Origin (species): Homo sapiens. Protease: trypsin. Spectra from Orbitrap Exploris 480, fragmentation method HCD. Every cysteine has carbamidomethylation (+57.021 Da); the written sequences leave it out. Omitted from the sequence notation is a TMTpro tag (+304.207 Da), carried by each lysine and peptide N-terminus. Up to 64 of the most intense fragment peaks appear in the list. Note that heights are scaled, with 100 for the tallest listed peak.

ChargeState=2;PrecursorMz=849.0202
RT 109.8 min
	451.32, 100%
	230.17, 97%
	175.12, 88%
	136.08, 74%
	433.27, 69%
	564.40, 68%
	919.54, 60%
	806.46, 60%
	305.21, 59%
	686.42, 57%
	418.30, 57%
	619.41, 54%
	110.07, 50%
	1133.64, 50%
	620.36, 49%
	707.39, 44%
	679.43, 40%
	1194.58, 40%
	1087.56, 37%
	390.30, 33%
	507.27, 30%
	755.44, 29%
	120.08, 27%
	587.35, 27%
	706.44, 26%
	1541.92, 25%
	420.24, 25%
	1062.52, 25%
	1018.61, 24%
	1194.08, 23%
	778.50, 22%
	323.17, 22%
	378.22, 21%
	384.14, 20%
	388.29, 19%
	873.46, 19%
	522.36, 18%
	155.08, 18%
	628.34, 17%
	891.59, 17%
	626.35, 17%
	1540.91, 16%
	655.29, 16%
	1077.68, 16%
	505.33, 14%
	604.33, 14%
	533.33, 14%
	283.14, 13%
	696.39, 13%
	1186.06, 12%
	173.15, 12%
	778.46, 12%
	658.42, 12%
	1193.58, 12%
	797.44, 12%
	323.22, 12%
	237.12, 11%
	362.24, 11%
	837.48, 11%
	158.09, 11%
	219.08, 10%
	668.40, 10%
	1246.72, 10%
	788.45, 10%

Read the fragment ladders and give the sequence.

The uncharged mass of the precursor at m/z 849.0202 (2+) is 1696.026 Da.

y ladder, read from the C-terminal end, beginning with water plus a proton (19.018):
y1 451.32: +432.30 = K(+304.21)
y2 564.40: +113.08 = L/I
y3 679.43: +115.03 = D
y4 778.50: +99.07 = V
y5 891.59: +113.09 = L/I
y 1077.68: +186.09 = a gap consistent with W, or S + V
Last y ion to whole peptide (MH+): 619.35 = a gap that this step does not resolve

Series: b; read from: N-terminus; start: a proton (1.007):
b1 418.30: +417.29 = L/I with the terminal +304.21
b2 505.33: +87.03 = S
b3 620.36: +115.03 = D
b4 707.39: +87.03 = S
b5 806.46: +99.07 = V
b6 919.54: +113.08 = L/I
b7 1018.61: +99.07 = V
b8 1133.64: +115.03 = D
b9 1246.72: +113.08 = L/I
Step from the final b ion to the whole peptide (MH+ - H2O): 432.30 = K(+304.21)

ISDSVLVDIK, calculated mass 1696.027 Da, is the peptide that was matched. The ladders do not distinguish L from I.

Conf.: 0.99
Ion assignments: 305.21 [cleaved tag], 390.30 [a1], 418.30 [b1], 451.32 [y1], 505.33 [b2], 564.40 [y2], 620.36 [b3], 679.43 [y3], 707.39 [b4], 778.46 [a5], 778.50 [y4], 788.45 [b5-H2O], 806.46 [b5], 891.59 [y5], 919.54 [b6], 1018.61 [b7], 1077.68 [y7], 1133.64 [b8], 1246.72 [b9]